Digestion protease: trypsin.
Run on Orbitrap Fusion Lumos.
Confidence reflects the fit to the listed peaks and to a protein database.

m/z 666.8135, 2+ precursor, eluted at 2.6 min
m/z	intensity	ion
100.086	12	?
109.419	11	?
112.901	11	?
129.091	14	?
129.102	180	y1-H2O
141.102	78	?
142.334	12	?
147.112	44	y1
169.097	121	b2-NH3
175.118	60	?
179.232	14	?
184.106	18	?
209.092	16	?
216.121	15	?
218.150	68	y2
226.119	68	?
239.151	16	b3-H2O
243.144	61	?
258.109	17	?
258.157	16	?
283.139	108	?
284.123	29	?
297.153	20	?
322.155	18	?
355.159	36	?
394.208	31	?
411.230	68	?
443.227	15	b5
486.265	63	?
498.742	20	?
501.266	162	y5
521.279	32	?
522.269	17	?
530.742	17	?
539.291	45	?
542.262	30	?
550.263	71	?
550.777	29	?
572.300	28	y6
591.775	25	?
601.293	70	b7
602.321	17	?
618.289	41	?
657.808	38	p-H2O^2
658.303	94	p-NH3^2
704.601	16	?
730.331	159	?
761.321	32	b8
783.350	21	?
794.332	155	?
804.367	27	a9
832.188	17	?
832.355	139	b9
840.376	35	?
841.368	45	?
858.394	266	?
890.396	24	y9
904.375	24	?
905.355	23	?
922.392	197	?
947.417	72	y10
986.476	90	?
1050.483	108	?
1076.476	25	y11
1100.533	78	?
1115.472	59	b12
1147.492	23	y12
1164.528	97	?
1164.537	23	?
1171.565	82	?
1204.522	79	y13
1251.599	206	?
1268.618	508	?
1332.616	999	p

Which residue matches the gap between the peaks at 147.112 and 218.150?
The two peaks differ by 71.038; this matches alanine (A), residue mass 71.037.

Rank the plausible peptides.
KGAEGSAC[Carbamidomethyl]APGEAK
Conf.: confident, 99%
Not ruled out: none found
Probably co-isolated: PANKQEDEVM[Oxidation]R/2 at m/z 666.81, with y1 175.12, b3 283.14, y2 322.16, b4 411.23, b5 539.29, y4 550.26, y6 794.33, y7 922.39, y8 1050.48, y9 1164.53